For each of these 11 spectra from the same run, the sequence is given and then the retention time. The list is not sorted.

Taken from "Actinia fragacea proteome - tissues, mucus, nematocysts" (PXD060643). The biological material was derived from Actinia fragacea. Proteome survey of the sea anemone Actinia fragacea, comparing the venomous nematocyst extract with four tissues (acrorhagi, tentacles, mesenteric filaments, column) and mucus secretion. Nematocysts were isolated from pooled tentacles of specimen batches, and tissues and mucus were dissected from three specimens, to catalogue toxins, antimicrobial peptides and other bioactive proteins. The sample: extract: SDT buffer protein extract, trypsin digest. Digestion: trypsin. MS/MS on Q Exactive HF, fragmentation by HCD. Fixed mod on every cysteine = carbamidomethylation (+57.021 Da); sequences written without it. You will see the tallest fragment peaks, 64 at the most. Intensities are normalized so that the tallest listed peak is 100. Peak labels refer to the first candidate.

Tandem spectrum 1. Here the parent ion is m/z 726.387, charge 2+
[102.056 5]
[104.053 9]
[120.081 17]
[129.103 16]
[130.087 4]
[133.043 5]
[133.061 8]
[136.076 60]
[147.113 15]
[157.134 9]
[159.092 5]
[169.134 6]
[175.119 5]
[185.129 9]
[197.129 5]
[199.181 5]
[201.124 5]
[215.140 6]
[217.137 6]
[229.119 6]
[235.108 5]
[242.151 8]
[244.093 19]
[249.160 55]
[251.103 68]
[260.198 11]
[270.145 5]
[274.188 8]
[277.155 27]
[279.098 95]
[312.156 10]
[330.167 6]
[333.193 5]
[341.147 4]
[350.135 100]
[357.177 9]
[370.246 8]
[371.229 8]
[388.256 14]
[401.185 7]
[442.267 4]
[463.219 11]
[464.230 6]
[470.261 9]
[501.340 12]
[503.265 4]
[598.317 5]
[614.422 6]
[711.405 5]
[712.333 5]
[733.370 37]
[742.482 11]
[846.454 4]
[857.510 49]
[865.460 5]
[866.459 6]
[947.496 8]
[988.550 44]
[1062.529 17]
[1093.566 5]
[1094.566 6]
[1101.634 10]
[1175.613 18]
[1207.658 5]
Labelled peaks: 147.11 y1 +K, 333.19 y2 +W, 464.23 y3 +M, 733.37 y6 +PTA, 846.45 y7 +L, 947.50 y8 +T, 1062.53 y9 +D, 1175.61 y10 +I, 277.16 b2 +YL, 129.10 y1-H2O, 130.09 y1-NH3, 249.16 a2, 270.15 internal PTA, 312.16 internal IDT-H2O, 330.17 internal IDT, 401.19 internal PTAM, 104.05 immonium M, 136.08 immonium Y, 159.09 immonium W
Likeliest peptide: YLIDTLPTAMWK (prob. 99%)
Eluted at 73.2 min

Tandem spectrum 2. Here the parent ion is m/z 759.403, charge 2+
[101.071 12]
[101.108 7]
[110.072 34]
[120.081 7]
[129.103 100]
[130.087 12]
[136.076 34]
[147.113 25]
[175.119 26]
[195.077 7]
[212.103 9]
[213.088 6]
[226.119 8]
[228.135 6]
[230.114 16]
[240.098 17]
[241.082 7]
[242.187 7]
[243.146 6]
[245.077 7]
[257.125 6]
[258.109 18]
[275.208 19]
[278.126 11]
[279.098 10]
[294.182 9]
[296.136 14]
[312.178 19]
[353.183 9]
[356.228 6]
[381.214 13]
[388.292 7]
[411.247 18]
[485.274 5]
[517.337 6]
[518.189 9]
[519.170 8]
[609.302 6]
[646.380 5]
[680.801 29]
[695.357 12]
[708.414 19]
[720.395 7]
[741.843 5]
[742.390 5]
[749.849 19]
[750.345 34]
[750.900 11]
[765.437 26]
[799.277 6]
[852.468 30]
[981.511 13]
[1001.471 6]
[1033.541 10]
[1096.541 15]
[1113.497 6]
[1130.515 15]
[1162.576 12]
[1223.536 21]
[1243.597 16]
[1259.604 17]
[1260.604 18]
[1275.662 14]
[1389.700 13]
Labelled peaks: 147.11 y1 +K, 275.21 y2 +K, 388.29 y3 +L, 517.34 y4 +E, 646.38 y5 +E, 1033.54 y8 +QQM, 1162.58 y9 +E, 1275.66 y10 +L, 1389.70 y11 +N, 695.36 y11^2+, 243.15 b2 +KN, 356.23 b3 +L, 485.27 b4 +E, 1001.47 b8, 1130.52 b9 +E, 1243.60 b10 +L, 129.10 y1-H2O, 130.09 y1-NH3, 226.12 b2-NH3, 1113.50 b9-NH3, 101.11 a1, 750.90 parent-NH3^2+, 518.19 internal QMEE, 101.07 immonium Q
Likeliest peptide: KNLEQQMEELKK (prob. 99%)
Looks chimeric with: QEYDESGPSIVHR (2+), giving 175.12 y1, 258.11 b2, 312.18 y2, 411.25 y3, 708.41 y6, 765.44 y7, 852.47 y8, 981.51 y9, 1096.54 y10, 1259.60 y11
Eluted at 23.5 min

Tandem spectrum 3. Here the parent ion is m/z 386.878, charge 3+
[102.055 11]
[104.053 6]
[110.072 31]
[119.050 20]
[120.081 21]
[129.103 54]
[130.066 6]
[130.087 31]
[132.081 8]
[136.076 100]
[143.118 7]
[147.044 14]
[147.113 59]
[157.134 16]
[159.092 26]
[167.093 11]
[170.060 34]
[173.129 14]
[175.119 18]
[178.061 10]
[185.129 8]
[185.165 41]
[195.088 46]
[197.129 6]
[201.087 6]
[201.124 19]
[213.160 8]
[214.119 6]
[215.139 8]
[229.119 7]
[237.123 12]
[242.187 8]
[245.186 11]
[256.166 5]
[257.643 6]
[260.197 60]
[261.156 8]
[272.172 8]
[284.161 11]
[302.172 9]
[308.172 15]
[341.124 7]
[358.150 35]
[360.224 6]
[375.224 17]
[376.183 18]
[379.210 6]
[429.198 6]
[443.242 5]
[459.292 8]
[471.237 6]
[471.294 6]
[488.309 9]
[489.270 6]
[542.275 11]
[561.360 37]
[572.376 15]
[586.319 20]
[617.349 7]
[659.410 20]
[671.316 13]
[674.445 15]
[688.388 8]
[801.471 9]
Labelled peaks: 147.11 y1 +K, 260.20 y2 +L, 375.22 y3 +D, 488.31 y4 +I, 617.35 y5 +E, 688.39 y6 +A, 801.47 y7 +I, 358.15 b3 +YGH, 471.24 b4 +I, 542.28 b5 +A, 671.32 b6 +E, 129.10 y1-H2O, 130.09 y1-NH3, 242.19 y2-H2O, 489.27 y9-H2O^2+, 443.24 a4, 308.17 internal GHI, 379.21 internal GHIA, 429.20 internal AEID, 102.06 immonium E, 110.07 immonium H, 136.08 immonium Y
Likeliest peptide: YGHIAEIDLK (prob. 99%)
Eluted at 31.3 min

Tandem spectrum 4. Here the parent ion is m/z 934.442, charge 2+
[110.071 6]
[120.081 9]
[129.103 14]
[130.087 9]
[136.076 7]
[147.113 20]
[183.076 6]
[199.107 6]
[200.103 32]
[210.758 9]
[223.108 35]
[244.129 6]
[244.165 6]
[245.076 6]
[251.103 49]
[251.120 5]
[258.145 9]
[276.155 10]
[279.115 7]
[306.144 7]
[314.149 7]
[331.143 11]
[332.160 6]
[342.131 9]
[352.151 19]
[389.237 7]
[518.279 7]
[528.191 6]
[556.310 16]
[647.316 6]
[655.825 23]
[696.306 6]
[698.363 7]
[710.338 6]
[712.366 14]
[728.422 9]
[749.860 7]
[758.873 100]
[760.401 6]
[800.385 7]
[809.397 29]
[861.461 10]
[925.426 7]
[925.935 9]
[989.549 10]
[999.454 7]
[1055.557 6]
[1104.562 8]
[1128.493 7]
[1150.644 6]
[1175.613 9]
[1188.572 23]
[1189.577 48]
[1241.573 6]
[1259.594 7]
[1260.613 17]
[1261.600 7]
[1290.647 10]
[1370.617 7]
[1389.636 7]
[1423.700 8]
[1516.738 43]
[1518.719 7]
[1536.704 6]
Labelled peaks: 147.11 y1 +K, 276.16 y2 +E, 389.24 y3 +L, 518.28 y4 +E, 647.32 y5 +E, 760.40 y6 +L, 861.46 y7 +T, 989.55 y8 +K, 1104.56 y9 +D, 1175.61 y10 +A, 1290.65 y11 +D, 710.34 y12^2+ +E, 1516.74 y13 +P, 758.87 y13^2+, 809.40 y14^2+ +T, 251.10 b2 +SY, 352.15 b3 +T, 129.10 y1-H2O, 130.09 y1-NH3, 258.15 y2-H2O, 749.86 y13-H2O^2+, 800.39 y14-H2O^2+, 223.11 a2, 925.43 parent-H2O^2+, 925.94 parent-NH3^2+, 199.11 internal TP, 244.13 internal DK, 245.08 internal ED, 342.13 internal PED, 528.19 internal PEDAD, 136.08 immonium Y
Likeliest peptide: SYTPEDADKTLEELEK (prob. 99%)
Eluted at 50.3 min

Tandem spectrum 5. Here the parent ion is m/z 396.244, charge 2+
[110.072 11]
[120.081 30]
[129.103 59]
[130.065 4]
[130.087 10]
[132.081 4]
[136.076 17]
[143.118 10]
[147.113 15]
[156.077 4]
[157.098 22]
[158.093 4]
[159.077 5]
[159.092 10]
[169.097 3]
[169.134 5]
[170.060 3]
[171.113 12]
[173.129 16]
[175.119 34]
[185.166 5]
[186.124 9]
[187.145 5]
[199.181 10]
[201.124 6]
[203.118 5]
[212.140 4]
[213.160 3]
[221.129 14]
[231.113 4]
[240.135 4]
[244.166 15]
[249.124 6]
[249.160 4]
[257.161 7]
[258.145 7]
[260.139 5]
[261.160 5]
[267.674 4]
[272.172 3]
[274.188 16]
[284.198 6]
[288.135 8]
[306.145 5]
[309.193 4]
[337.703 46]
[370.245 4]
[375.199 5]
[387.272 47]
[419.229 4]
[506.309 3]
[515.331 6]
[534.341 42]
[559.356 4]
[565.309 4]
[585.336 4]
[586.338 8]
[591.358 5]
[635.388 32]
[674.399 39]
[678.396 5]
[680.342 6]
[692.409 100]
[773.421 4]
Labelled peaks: 175.12 y1 +R, 274.19 y2 +V, 387.27 y3 +L, 534.34 y4 +F, 267.67 y4^2+, 635.39 y5 +T, 692.41 y6 +G, 157.10 b2 +VG, 258.15 b3 +T, 158.09 y1-NH3, 257.16 y2-NH3, 370.25 y3-NH3, 309.19 y5-H2O^2+, 674.40 y6-H2O, 337.70 y6-H2O^2+, 240.14 b3-H2O, 129.10 a2, 159.08 internal GT, 185.17 internal LV-CO, 213.16 internal LV, 221.13 internal TF-CO, 231.11 internal TF-H2O, 249.12 internal TF, 261.16 internal FL, 288.14 internal GTF-H2O, 306.15 internal GTF, 419.23 internal GTFL, 120.08 immonium F
Likeliest peptide: VGTFLVR (prob. 99%)
Eluted at 32.7 min

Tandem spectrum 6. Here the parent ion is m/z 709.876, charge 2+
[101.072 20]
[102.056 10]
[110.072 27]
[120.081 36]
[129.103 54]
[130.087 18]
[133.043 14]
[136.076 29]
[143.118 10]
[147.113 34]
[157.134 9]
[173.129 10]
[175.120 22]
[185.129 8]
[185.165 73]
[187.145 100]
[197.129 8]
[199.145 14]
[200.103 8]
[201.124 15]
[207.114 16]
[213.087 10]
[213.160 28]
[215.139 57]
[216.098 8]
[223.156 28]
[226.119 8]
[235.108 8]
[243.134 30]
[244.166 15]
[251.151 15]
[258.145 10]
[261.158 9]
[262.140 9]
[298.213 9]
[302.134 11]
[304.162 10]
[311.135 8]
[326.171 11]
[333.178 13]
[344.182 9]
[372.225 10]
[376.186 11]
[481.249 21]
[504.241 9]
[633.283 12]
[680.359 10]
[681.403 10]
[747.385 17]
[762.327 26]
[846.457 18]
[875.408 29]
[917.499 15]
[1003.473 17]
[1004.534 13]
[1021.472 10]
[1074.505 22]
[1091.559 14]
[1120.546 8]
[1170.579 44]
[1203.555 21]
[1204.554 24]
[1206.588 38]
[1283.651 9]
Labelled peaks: 147.11 y1 +K, 747.39 y6, 846.46 y7 +V, 917.50 y8 +A, 1004.53 y9 +S, 1091.56 y10 +S, 1206.59 y11 +D, 213.16 b2 +LV, 129.10 y1-H2O, 130.09 y1-NH3, 185.17 a2, 258.15 internal SAV, 302.13 internal VDS, 101.07 immonium Q, 102.06 immonium E
Likeliest peptide: LVDSSAVEQELTK (prob. 99%)
Looks chimeric with: TLEAQLEEAEER (2+), giving 175.12 y1, 215.14 b2, 304.16 y2, 344.18 b3, 504.24 y4, 633.28 y5, 762.33 y6, 875.41 y7, 1003.47 y8, 1074.51 y9, 1203.56 y10
Eluted at 43.7 min

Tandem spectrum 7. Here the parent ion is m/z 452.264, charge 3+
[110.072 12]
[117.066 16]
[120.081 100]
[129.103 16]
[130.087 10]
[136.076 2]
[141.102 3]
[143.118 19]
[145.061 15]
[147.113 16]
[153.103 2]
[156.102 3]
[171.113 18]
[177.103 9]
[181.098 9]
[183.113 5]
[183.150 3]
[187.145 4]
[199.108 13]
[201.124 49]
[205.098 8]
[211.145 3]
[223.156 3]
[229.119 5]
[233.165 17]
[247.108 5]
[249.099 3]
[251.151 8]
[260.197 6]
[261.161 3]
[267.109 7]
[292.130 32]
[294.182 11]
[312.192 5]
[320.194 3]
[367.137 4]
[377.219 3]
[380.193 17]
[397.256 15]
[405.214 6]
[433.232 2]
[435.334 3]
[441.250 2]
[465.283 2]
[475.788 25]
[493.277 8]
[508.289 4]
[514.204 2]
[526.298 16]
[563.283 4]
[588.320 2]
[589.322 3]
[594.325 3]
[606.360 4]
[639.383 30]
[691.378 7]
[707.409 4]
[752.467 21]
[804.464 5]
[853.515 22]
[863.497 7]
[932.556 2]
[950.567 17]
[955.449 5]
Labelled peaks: 147.11 y1 +K, 260.20 y2 +L, 397.26 y3 +H, 526.30 y4 +E, 639.38 y5 +I, 320.19 y5^2+, 752.47 y6 +I, 853.52 y7 +T, 950.57 y8 +P, 475.79 y8^2+, 145.06 b2 +SG, 292.13 b3 +F, 405.21 b4 +L, 129.10 y1-H2O, 130.09 y1-NH3, 508.29 y4-H2O, 932.56 y8-H2O, 117.07 a2, 377.22 a4, 171.11 internal PT-CO, 177.10 internal GF-CO, 181.10 internal PT-H2O, 183.15 internal LP-CO, 199.11 internal PT, 205.10 internal GF, 211.15 internal LP, 223.16 internal HL-CO, 233.17 internal FL-CO, 249.10 internal EH-H2O, 251.15 internal HL, 261.16 internal FL, 267.11 internal EH, 294.18 internal LPT-H2O, 312.19 internal LPT, 380.19 internal IEH, 493.28 internal IIEH, 691.38 internal PTIIEH, 110.07 immonium H, 120.08 immonium F
Likeliest peptide: SGFLPTIIEHLK (prob. 99%)
Eluted at 61.7 min

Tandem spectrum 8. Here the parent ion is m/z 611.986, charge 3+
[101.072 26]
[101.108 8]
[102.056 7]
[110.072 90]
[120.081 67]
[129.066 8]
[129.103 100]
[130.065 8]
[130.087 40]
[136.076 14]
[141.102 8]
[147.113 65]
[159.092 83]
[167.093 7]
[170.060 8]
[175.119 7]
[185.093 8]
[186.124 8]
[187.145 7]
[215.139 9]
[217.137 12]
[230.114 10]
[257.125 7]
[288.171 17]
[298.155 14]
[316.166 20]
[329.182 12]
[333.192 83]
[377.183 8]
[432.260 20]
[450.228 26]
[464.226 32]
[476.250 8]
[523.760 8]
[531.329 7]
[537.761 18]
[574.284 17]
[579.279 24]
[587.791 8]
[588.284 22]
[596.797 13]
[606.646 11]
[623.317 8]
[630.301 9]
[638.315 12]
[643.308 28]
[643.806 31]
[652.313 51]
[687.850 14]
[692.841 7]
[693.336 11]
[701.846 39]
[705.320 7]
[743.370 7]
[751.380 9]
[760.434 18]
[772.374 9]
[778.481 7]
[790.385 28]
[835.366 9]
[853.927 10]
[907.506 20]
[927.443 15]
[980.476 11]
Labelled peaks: 147.11 y1 +K, 333.19 y2 +W, 432.26 y3 +V, 531.33 y4 +V, 760.43 y6 +TQ, 907.51 y7 +F, 186.12 b2 +KG, 790.39 b9, 927.44 b10 +H, 464.23 b10^2+, 537.76 b11^2+ +F, 588.28 b12^2+ +T, 652.31 b13^2+ +Q, 701.85 b14^2+ +V, 751.38 b15^2+ +V, 129.10 y1-H2O, 130.09 y1-NH3, 316.17 y2-NH3, 772.37 b9-H2O, 579.28 b12-H2O^2+, 643.31 b13-H2O^2+, 643.81 b13-NH3^2+, 692.84 b14-H2O^2+, 693.34 b14-NH3^2+, 101.11 a1, 230.11 internal TQ, 329.18 internal TQV, 377.18 internal FTQ, 476.25 internal FTQV, 101.07 immonium Q, 110.07 immonium H, 120.08 immonium F, 159.09 immonium W
Likeliest peptide: KGGFQGGTGHFTQVVWK (prob. 99%)
Eluted at 32.8 min

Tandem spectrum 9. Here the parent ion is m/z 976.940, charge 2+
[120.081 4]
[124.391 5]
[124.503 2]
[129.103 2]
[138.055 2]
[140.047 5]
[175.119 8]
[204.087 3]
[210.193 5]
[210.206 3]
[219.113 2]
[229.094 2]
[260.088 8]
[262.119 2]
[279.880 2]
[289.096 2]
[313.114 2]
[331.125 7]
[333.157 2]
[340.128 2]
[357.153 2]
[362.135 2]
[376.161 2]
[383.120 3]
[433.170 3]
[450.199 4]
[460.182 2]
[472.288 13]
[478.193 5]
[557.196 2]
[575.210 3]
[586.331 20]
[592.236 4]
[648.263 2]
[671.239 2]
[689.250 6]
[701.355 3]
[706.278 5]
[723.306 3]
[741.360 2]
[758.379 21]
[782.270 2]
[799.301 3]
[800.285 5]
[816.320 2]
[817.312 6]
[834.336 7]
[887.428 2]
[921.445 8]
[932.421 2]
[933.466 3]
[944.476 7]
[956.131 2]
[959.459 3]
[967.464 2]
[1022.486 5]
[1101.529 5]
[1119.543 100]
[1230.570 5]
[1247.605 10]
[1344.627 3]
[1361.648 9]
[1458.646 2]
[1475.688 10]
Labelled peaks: 175.12 y1 +R, 472.29 y4 +PSI, 586.33 y5 +N, 701.36 y6 +D, 758.38 y7 +G, 921.45 y8 +Y, 1022.49 y9 +T, 1119.54 y10 +P, 1247.61 y11 +Q, 1361.65 y12 +N, 1475.69 y13 +N, 260.09 b3 +SGD, 331.13 b4 +A, 478.19 b5 +F, 592.24 b6 +N, 706.28 b7 +N, 834.34 b8 +Q, 741.36 y7-NH3, 1101.53 y10-H2O, 1230.57 y11-NH3, 1344.63 y12-NH3, 313.11 b4-H2O, 460.18 b5-H2O, 575.21 b6-NH3, 689.25 b7-NH3, 816.32 b8-H2O, 817.31 b8-NH3, 450.20 a5, 219.11 internal AF, 229.09 internal NN, 262.12 internal FN, 333.16 internal AFN, 357.15 internal NNQ, 376.16 internal FNN, 648.26 internal PTYGDN, 120.08 immonium F
Likeliest peptide: SGDAFNNQPTYGDNPSIR (prob. 99%)
Eluted at 36.4 min

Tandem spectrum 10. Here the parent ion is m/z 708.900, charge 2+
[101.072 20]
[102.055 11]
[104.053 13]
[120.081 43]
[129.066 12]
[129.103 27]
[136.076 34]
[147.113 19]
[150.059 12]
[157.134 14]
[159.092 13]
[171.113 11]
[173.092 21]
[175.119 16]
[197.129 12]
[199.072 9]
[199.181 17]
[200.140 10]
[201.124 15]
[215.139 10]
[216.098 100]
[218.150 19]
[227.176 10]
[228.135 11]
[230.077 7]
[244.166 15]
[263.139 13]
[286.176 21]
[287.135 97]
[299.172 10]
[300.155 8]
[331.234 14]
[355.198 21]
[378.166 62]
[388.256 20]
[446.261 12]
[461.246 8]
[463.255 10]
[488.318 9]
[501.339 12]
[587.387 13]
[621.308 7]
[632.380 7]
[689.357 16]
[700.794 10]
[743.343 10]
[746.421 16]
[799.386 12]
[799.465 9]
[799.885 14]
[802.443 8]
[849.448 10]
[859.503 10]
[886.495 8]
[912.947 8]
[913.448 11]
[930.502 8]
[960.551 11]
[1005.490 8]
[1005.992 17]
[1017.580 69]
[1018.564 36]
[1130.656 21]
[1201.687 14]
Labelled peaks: 147.11 y1 +K, 218.15 y2 +A, 331.23 y3 +L, 388.26 y4 +G, 501.34 y5 +L, 632.38 y6 +M, 746.42 y7 +N, 859.50 y8 +L, 960.55 y9 +T, 1017.58 y10 +G, 1130.66 y11 +I, 1201.69 y12 +A, 216.10 b2 +TN, 287.14 b3 +A, 129.10 y1-H2O, 200.14 y2-H2O, 201.12 y2-NH3, 199.07 b2-NH3, 299.17 internal NAI, 104.05 immonium M
Likeliest peptide: TNAIGTLNMLGLAK (prob. 99%)
Eluted at 63.3 min

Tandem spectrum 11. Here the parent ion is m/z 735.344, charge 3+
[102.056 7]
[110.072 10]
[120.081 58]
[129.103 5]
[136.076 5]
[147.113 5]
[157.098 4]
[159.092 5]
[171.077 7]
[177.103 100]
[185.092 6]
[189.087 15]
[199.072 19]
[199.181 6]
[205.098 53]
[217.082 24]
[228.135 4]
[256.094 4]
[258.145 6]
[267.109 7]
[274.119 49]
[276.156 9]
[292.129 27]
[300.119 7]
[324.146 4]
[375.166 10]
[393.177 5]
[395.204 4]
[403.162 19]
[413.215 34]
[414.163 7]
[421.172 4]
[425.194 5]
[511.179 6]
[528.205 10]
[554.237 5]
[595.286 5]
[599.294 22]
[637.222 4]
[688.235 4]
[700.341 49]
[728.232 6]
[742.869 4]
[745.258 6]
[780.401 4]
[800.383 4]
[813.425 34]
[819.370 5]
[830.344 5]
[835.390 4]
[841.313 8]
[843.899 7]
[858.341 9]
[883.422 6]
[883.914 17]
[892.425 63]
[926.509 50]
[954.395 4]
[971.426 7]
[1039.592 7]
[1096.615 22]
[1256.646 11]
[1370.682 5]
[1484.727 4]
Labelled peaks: 147.11 y1 +K, 276.16 y2 +E, 413.22 y3 +H, 599.29 y4 +W, 700.34 y5 +T, 813.43 y6 +L, 926.51 y7 +L, 1039.59 y8 +I, 1096.62 y9 +G, 1256.65 y10 +C, 1370.68 y11 +N, 1484.73 y12 +N, 742.87 y12^2+, 800.38 y13^2+ +D, 843.90 y14^2+ +S, 892.43 y15^2+ +P, 205.10 b2 +GF, 292.13 b3 +S, 421.17 b4 +E, 129.10 y1-H2O, 258.15 y2-H2O, 395.20 y3-H2O, 835.39 y14-NH3^2+, 883.42 y15-H2O^2+, 883.91 y15-NH3^2+, 274.12 b3-H2O, 403.16 b4-H2O, 177.10 a2, 393.18 a4, 157.10 internal PS-CO, 185.09 internal PS, 189.09 internal SE-CO, 199.07 internal SE-H2O, 217.08 internal SE, 267.11 internal HE, 300.12 internal PSD, 324.15 internal WH, 414.16 internal PSDN, 425.19 internal TWH, 528.21 internal PSDNN, 554.24 internal TWHE, 688.24 internal PSDNNC, 102.06 immonium E, 110.07 immonium H, 120.08 immonium F, 159.09 immonium W
Likeliest peptide: GFSEPSDNNCGILLTWHEK (prob. 99%)
Eluted at 52.8 min